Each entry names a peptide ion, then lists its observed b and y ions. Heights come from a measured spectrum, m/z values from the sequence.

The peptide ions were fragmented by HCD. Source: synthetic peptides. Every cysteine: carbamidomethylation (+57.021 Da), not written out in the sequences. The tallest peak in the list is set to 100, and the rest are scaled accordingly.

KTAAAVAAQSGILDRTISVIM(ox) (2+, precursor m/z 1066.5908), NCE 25
[166.053,6] (y1)
[230.150,2] (b2)
[279.137,14] (y2)
[372.224,5] (b4)
[378.206,3] (y3)
[443.261,9] (b5)
[465.238,12] (y4)
[542.330,22] (b6)
[613.367,16] (b7)
[684.404,13] (b8)
[812.462,12] (b9)
[834.476,15] (b17²⁺)
[835.471,10] (y7)
[877.992,12] (b18²⁺)
[899.495,9] (b10)
[927.526,62] (b19²⁺)
[950.498,7] (y8)
[984.068,100] (b20²⁺)
[1063.582,9] (y9)
[1069.600,9] (b12)
[1182.684,3] (b13)
[1233.687,7] (y11)
[1297.711,3] (b14)
[1320.719,9] (y12)
[1448.778,3] (y13)
[1519.815,5] (y14)
[1590.852,3] (y15)

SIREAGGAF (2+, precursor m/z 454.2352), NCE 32
[166.086,100] (y1)
[201.123,1] (b2)
[237.123,10] (y2)
[357.224,6] (b3)
[486.267,4] (b4)
[557.304,4] (b5)
[614.326,7] (b6)
[671.347,67] (b7)
[707.347,11] (y7)
[742.384,68] (b8)

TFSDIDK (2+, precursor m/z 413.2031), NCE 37
[147.113,46] (y1)
[249.123,6] (b2)
[262.140,100] (y2)
[375.224,33] (y3)
[490.251,10] (y4)
[577.283,40] (y5)
[724.351,5] (y6)

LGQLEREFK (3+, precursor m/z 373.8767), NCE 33
[147.113,40] (y1)
[171.113,11] (b2)
[294.181,35] (y2)
[299.171,8] (b3)
[411.229,23] (y6²⁺)
[423.224,4] (y3)
[475.259,13] (y7²⁺)
[487.259,5] (b8²⁺)
[503.769,100] (y8²⁺)
[579.325,13] (y4)
[708.367,30] (y5)
[821.452,56] (y6)

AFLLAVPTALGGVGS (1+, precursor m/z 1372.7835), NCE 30
[219.113,20] (b2)
[262.140,2] (y3)
[332.197,59] (b3)
[376.183,6] (y5)
[445.281,50] (b4)
[489.267,10] (y6)
[516.318,100] (b5)
[560.304,9] (y7)
[615.386,36] (b6)
[661.352,2] (y8)
[712.439,1] (b7)
[758.404,95] (y9)
[857.473,7] (y10)
[884.524,4] (b9)

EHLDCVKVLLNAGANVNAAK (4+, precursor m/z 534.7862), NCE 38
[147.113,100] (y1)
[218.150,20] (y2)
[267.109,65] (b2)
[289.187,21] (y3)
[344.193,6] (y7²⁺)
[380.193,26] (b3)
[403.230,40] (y4)
[441.236,7] (b11³⁺)
[491.245,10] (b8²⁺)
[495.220,10] (b4)
[502.298,45] (y5)
[547.787,25] (b9²⁺)
[616.341,48] (y6)
[655.250,18] (b5)
[687.378,23] (y7)
[725.380,28] (b13²⁺)
[744.400,37] (y8)
[754.319,41] (b6)

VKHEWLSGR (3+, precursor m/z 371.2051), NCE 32
[175.119,20] (y1)
[183.118,1] (b3²⁺)
[216.632,1] (y4²⁺)
[228.171,3] (b2)
[232.140,11] (y2)
[247.640,1] (b4²⁺)
[319.172,100] (y3)
[340.679,4] (b5²⁺)
[365.230,3] (b3)
[397.221,2] (b6²⁺)
[432.257,44] (y4)
[442.722,14] (y7²⁺)
[494.272,5] (b4)
[506.770,4] (y8²⁺)
[618.336,21] (y5)
[680.352,2] (b5)
[747.378,21] (y6)
[884.437,5] (y7)